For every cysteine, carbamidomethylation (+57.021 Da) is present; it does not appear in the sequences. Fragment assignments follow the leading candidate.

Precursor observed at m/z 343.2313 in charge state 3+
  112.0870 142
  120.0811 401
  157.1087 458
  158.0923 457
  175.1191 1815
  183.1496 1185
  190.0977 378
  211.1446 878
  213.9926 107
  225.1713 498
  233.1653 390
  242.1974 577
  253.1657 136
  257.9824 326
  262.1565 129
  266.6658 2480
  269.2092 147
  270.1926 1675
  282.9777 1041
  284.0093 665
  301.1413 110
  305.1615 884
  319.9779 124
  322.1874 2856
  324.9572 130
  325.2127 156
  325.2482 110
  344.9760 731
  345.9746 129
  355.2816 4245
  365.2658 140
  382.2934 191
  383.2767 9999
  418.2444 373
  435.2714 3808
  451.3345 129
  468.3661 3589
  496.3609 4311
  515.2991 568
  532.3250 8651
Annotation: 175.1191 y1 +R, 322.1874 y2 +F, 435.2714 y3 +L, 532.3250 y4 +P, 266.6658 y4^2+, 270.1926 b2 +RL, 383.2767 b3 +L, 496.3609 b4 +L, 157.1087 y1-18, 158.0923 y1-17, 305.1615 y2-17, 418.2444 y3-17, 515.2991 y4-17, 253.1657 b2-17, 365.2658 b3-18, 242.1974 a2, 355.2816 a3, 468.3661 a4, 183.1496 internal LP-28, 211.1446 internal LP, 112.0870 R-17 immonium, 120.0811 F immonium
Candidates, best first: {"RLLLPLFR": 0.99}
Matched intensity: 90% | Protein match: N-terminal Xaa-Pro-Lys N-methyltransferase 1 (NTMT1, Q9BV86) | Position in protein: 78-85 | Species: Homo sapiens | Neutral mass: 1026.672 Da | Order not shown by the fragments: R1-L2

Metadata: This one is from Homo sapiens. The peptides come from proteins digested with trypsin. For these spectra the fragmentation method was HCD.